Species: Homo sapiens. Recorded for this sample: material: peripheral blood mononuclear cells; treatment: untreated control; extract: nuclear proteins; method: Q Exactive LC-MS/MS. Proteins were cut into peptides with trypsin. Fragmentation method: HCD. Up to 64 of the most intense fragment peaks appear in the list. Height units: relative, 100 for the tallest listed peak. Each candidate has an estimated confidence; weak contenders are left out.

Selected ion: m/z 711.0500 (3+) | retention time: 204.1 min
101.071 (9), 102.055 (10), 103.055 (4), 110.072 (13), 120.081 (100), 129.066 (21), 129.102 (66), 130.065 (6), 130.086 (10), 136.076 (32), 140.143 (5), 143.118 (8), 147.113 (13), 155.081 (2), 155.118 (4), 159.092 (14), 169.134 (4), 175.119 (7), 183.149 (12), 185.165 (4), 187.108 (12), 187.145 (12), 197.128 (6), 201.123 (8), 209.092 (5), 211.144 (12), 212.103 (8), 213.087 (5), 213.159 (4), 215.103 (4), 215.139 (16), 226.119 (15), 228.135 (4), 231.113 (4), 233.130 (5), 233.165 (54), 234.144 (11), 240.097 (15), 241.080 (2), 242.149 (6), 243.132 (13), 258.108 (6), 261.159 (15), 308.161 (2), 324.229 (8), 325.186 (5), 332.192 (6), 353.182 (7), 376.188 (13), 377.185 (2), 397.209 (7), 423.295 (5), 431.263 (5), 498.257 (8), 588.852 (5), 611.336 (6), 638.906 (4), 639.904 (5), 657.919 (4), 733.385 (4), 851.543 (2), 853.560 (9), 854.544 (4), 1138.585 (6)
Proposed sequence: FIDVGGYKLLNNWLTYSK
Confidence: 0.90
PTMs: none
Elemental formula: C102H151N23O27
Intensity explained: 58%
From protein: Serine/threonine-protein phosphatase 1 regulatory subunit 10 (PPP1R10, Q96QC0)
Protein's organism: Homo sapiens
Measured neutral mass: 2130.128 Da
Order not shown by the fragments: F1-I2, V4-L9, L10-W13
Marked peaks:
120.081: imm(F)
129.102: y1-18
233.165: a2
136.076: imm(Y)
215.139: int(LT)
261.159: b2
159.092: imm(W)
147.113: y1
376.188: b3
187.145: int(LT-28)
187.108: int(DV-28)
234.144: y2
130.086: y1-17
498.257: y4
397.209: y3
197.128: int(LT-18)
611.336: y5
1138.585: y9
215.103: int(DV)
228.135: int(LN)